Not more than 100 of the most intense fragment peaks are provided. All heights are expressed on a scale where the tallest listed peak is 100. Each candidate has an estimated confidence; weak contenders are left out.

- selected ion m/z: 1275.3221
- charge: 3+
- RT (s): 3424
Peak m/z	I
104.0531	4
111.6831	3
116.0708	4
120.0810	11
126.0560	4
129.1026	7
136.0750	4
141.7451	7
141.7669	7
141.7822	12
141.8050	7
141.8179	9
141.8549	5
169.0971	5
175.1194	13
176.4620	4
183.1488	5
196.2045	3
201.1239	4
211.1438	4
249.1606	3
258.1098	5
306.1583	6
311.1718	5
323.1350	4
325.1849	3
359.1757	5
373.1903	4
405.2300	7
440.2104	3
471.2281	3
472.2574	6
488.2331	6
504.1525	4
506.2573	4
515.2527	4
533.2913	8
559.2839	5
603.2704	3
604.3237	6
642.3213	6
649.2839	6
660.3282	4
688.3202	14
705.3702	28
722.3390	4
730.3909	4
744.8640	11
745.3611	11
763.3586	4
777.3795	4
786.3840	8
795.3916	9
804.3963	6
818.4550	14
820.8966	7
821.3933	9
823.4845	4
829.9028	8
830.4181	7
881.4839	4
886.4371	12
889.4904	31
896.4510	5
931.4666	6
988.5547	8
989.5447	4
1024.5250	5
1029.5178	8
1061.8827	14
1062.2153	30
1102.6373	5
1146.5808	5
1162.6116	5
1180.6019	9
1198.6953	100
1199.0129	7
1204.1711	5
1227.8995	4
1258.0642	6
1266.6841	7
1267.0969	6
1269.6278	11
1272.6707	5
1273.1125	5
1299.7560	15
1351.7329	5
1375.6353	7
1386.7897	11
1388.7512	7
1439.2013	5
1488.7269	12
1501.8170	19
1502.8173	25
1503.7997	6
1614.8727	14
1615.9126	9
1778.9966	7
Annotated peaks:
mz,ion
175.1194,y1
306.1583,y2
405.2300,y3
533.2913,y4
604.3237,y5
705.3702,y6
818.4550,y7
889.4904,y8
988.5547,y9
1198.6953,y11
1299.7560,y12
1386.7897,y13
1501.8170,y14
1614.8727,y15
359.1757,b4
472.2574,b5
559.2839,b6
660.3282,b7
804.3963,b9
1029.5178,b12
1375.6353,b15
1488.7269,b16
642.3213,b7-H2O
786.3840,b9-H2O
129.1026,a2
1269.6278,parent-NH3³⁺
183.1488,int(PL-CO)
201.1239,int(IS)
211.1438,int(PL)
258.1098,int(ADA)
373.1903,int(GVCI)
104.0531,immonium M
136.0750,immonium Y
1502.8173,y14 13C
Possible identities:
- VGVCISTSGPGATNMITSIADAYLDSTPLVAITAQVMR	99%
Error: +6.2 ppm; Intensity explained: 50%; Cleavages seen: 22 of 37; Observed mass: 3822.944 Da; Residues the ladder does not order: V1-C4, S8-G9, P10-A12, T13-M15, T17-Y23, P28-L29

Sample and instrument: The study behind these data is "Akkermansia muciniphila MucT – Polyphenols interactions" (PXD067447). Origin (species): Akkermansia muciniphila ATCC BAA-835. Experimental condition: strain: MucT (ATCC BAA-835); material: cells; medium: basal medium; treatment: vehicle control; time: 21 h. Digest: trypsin. MS2 spectra: HCD, acquired on Orbitrap Exploris 480.